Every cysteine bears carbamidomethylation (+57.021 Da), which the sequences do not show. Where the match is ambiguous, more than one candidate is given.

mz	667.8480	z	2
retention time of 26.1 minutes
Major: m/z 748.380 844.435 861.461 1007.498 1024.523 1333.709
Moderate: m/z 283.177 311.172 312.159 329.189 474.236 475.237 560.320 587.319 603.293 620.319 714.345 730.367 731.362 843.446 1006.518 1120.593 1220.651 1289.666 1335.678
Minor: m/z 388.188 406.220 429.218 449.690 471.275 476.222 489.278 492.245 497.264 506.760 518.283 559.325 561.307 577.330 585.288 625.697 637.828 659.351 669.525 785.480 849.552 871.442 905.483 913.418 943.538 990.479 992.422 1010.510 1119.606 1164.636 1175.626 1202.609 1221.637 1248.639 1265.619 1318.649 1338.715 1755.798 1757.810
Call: NT(-h2o)LYLQMNSLR
Posterior probability: 70%
Close rivals: none found
Marked peaks: a3 283.177 | b3 311.172 | b4 474.236 | y4 489.278 | a5 559.325 | b5 587.319 | y5-NH3 603.293 | y5 620.319 | y6-H2O 730.367 | y6 748.380 | y7-H2O 843.446 | y7-NH3 844.435 | y7 861.461 | y8-H2O 1006.518 | y8-NH3 1007.498 | y8 1024.523 | y9-H2O 1119.606 | y9-NH3 1120.593 | y10 1220.651

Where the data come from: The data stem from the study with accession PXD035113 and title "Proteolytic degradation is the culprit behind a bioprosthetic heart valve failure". Source species: Homo sapiens. Proteolysis: trypsin. Analysis was carried out on maXis.